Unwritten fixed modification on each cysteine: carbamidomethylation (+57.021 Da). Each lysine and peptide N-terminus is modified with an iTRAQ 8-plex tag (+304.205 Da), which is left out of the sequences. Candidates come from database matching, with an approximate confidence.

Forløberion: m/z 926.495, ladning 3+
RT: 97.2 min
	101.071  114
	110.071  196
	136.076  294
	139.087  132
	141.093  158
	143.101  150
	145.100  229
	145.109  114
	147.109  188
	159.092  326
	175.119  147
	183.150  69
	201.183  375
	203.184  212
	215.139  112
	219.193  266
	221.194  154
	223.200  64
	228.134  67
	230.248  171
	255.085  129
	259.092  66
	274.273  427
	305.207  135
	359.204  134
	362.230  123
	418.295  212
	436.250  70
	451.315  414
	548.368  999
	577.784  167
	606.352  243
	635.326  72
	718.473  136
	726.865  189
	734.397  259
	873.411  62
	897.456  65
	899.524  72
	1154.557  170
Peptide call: NSEVYQEVQAMFDTLGIPK (90%)
Formula: C110[13C]14H197N29[15N]2O38S | Theoretical neutral mass: 2776.4567 Da | Bond coverage: 7 of 18 | From protein: Protein FAM98B (FAM98B, Q52LJ0) | Residues: 143-161 | Measured neutral mass: 2776.463 Da
Ions assigned:
101.071,imm(Q)
136.076,imm(Y)
451.315,y1
548.368,y2
635.326,b3
718.473,y4
734.397,b4
897.456,b5
1154.557,b7

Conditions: The sample was prepared from Homo sapiens. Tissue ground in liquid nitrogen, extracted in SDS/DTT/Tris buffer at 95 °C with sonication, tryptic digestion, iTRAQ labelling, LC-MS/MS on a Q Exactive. Sample details: material: uterosacral ligament connective tissue. Enzyme: trypsin. Data acquired on Q Exactive.